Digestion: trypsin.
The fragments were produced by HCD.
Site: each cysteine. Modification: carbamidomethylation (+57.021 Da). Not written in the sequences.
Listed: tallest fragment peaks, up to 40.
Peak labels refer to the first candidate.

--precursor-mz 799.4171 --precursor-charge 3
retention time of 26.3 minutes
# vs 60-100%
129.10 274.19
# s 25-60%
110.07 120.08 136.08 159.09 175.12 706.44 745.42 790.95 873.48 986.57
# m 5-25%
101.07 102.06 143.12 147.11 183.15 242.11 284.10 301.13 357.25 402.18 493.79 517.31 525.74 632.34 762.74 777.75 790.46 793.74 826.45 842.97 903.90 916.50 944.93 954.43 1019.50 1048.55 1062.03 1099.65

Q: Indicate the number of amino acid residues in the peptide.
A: 19 residues in total.

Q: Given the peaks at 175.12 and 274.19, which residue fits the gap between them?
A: Gap 99.07: valine (V), residue mass 99.07.

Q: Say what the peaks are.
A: 101.07 immonium Q, 102.06 immonium E, 120.08 immonium F, 136.08 immonium Y, 159.09 immonium W, 175.12 y1+, 274.19 y2+, 284.10 b2-NH3+, 301.13 b2+, 402.18 b3+, 493.79 y8++, 517.31 y4+, 632.34 y5+, 745.42 y6+, 793.74 prec-NH3+++, 842.97 y14++, 873.48 y7+, 916.50 y15++, 986.57 y8+, 1048.55 y17++, 1062.03 b17++, 1099.65 y9+

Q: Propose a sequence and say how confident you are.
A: WNTYFKDNEVLLQIDKDVR
Certainty: confident

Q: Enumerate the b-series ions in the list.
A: b2, b3 and b17.